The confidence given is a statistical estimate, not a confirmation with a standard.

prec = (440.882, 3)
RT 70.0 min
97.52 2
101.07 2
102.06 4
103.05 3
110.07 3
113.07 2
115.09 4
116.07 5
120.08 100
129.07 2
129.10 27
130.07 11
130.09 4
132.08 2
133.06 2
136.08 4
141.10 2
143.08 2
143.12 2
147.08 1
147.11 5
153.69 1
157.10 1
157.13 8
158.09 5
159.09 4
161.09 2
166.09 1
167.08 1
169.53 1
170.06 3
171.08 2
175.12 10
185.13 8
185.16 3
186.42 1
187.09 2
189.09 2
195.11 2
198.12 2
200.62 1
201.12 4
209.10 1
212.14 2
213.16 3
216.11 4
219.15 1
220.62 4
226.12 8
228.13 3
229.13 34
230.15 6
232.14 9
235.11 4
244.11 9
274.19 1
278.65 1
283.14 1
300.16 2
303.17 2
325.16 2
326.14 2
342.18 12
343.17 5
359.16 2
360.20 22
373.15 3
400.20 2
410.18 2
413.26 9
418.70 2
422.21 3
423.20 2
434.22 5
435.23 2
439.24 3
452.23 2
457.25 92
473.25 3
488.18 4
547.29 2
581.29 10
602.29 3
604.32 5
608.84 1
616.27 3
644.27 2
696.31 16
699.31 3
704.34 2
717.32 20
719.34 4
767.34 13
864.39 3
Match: TKGWEDFPQGR
Chance of being right: 99%
Modifications: none
Matched intensity: 60%
Bonds covered: 8 of 10
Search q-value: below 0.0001
Order not shown by the fragments: T1-K2, G3-W4
Assigned peaks:
- Q immonium, 101.07
- E immonium, 102.06
- F immonium, 120.08
- y1-NH3, 158.09
- W immonium, 159.09
- y1, 175.12
- internal PQ-CO, 198.12
- b2-H2O, 212.14
- internal GW-CO, 216.11
- y4-NH3 2+, 220.62
- internal PQ, 226.12
- y4 2+, 229.13
- b2, 230.15
- y2, 232.14
- internal GW, 244.11
- internal PQG, 283.14
- y3-NH3, 343.17
- b6 2+, 359.16
- y3, 360.20
- internal GWE, 373.15
- y4-H2O, 439.24
- y4, 457.25
- b4, 473.25
- internal GWED, 488.18
- b5, 602.29
- y5, 604.32
- b6-H2O, 699.31
- b6, 717.32
- b7, 864.39

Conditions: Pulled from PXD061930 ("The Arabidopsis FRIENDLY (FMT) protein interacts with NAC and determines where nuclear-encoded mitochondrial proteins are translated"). The material is from Arabidopsis thaliana. Experimental condition: material: seedlings; time: 8 days growth, 6 h biotin labelling; medium: liquid medium; extract: streptavidin-purified biotinylated proteins, on-bead trypsin digest. Proteins were proteolysed with trypsin. Instrument for these spectra: Q Exactive Plus.